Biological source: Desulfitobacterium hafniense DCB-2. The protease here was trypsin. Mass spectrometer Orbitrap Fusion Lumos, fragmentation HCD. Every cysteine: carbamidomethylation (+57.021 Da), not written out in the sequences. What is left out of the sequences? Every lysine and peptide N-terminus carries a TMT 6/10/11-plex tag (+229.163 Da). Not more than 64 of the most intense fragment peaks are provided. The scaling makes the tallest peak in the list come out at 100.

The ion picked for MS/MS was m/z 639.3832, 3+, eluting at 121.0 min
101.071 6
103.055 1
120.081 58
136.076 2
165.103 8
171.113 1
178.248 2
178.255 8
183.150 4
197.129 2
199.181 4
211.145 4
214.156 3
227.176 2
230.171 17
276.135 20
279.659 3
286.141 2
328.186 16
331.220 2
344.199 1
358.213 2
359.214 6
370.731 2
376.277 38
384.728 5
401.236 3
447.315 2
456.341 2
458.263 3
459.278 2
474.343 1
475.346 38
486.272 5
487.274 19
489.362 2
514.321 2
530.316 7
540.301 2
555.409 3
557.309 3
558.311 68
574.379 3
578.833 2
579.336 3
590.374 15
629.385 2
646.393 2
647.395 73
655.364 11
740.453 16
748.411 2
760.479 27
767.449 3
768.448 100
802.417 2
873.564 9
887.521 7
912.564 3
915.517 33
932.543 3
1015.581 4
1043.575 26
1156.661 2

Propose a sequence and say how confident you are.
EQAPLFQLLGDVK
Probability correct: 99%

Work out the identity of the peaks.
ion	m/z
immonium Q	101.071
immonium F	120.081
int LG	171.113
int PL-28	183.150
int LL-28	199.181
int PL	211.145
int LL	227.176
whole tag	230.171
int FQ	276.135
int LGD	286.141
a1	331.220
int PLF	358.213
b1	359.214
y1	376.277
a2	459.278
y2	475.346
int PLFQ	486.272
b2	487.274
a3	530.316
b3-18	540.301
b3	558.311
y3	590.374
y4-18	629.385
y4	647.395
b4	655.364
a5	740.453
y5	760.479
b5	768.448
y6	873.564
a6	887.521
b6	915.517
a7	1015.581
b7	1043.575
b8	1156.661

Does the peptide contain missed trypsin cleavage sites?
Zero.

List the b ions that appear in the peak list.
b1, b2, b3, b4, b5, b6, b7 and b8.